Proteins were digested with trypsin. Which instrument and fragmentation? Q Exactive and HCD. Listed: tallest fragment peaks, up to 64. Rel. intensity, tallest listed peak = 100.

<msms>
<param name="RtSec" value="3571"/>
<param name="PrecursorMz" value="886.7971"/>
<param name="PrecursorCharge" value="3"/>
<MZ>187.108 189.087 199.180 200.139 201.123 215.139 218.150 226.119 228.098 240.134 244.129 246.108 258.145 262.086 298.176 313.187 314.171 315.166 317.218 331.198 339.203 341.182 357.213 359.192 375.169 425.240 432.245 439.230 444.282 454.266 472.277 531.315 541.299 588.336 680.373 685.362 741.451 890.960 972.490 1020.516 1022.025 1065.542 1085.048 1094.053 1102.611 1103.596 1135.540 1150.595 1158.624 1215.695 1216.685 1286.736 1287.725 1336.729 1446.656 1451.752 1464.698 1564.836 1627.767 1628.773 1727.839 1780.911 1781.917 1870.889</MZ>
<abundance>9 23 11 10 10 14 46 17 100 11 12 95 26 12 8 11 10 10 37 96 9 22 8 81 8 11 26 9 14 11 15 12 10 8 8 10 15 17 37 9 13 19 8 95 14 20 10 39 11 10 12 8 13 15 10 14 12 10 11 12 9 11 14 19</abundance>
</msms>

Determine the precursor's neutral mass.
2657.369 Da, found by subtracting 1.00728 from the m/z and multiplying the difference by 3.

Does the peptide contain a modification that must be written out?
Yes, as follows: deamidation on N21.

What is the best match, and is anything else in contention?
TSGLIGSVYSEIDYFREPIVN(deam)VAK (high)

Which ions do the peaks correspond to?
SV internal (187.108), b2 (189.087), y2-H2O (200.139), y2-NH3 (201.123), y2 (218.150), GSV-H2O internal (226.119), b3-H2O (228.098), SGL-H2O internal (240.134), GSV internal (244.129), b3 (246.108), SGL internal (258.145), VN(deam)V internal (314.171), y3 (317.218), a4 (331.198), b4-H2O (341.182), IGSV internal (357.213), b4 (359.192), PIVN(deam) internal (425.240), y4 (432.245), a5 (444.282), b5-H2O (454.266), b5 (472.277), y5 (531.315), y7 (741.451), y15²⁺ (890.960), y16²⁺ (972.490), y17²⁺ (1022.025), y18²⁺ (1065.542), y19-H2O²⁺ (1085.048), y19²⁺ (1094.053), y20²⁺ (1150.595), y11 (1336.729), y12 (1451.752), y13 (1564.836), y15 (1780.911), y15 M+1 (1781.917)

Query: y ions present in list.
y2, y3, y4, y5, y7, y11, y12, y13, y15, y16, y17, y18, y19 and y20.

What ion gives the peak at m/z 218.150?
That's y2 at m/z 218.150, in other words the last 2 residues (AK), charge 1+.